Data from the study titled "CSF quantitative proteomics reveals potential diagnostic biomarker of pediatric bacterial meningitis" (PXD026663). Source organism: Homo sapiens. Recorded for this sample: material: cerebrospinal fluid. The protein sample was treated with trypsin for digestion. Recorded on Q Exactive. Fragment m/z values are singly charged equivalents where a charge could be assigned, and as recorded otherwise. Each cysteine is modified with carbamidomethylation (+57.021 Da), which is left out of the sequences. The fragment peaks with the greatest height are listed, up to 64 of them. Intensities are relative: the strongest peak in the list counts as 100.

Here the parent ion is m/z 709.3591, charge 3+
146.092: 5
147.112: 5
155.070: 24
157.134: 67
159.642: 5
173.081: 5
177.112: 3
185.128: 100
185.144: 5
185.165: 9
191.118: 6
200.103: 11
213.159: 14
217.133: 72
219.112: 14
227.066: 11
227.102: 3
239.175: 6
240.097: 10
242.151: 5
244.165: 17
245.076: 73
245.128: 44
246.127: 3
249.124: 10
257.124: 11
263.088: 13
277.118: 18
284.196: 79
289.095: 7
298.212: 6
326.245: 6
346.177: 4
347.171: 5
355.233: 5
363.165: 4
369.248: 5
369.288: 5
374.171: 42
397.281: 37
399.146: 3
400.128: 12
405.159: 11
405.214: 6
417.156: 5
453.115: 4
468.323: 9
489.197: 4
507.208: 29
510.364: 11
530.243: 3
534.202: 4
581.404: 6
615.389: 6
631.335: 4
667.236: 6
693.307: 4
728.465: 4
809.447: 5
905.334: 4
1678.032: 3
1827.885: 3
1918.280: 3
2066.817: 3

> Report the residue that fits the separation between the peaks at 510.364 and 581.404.
The residue matching the gap of 71.040 is alanine (A), residue mass 71.037.

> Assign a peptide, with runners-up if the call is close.
* ALVLIAFAQYLQQCPFED [almost certain]

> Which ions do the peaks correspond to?
a2	157.134
b2	185.128
int(LV-CO)	185.165
int(AF-CO)	191.118
int(AQ)	200.103
int(LV)	213.159
int(PF-CO)	217.133
int(AF)	219.112
int(LQ)	242.151
y2-H2O	245.076
int(PF)	245.128
int(FE-CO)	249.124
int(QQ)	257.124
y2	263.088
int(FE)	277.118
b3	284.196
int(QC)	289.095
int(LIA)	298.212
int(LVL)	326.245
int(FAQ)	347.171
int(AQY)	363.165
a4	369.288
int(PFE)	374.171
b4	397.281
int(CPF)	405.159
int(QYL)	405.214
int(QQC)	417.156
y4-H2O	489.197
y4	507.208
b5	510.364
int(CPFE)	534.202
b6	581.404
y5	667.236
b7	728.465

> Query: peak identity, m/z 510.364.
The identity of the m/z 510.364 peak is b5: the first 5 residues (ALVLI), charge 1+.

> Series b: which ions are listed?
b2, b3, b4, b5, b6 and b7.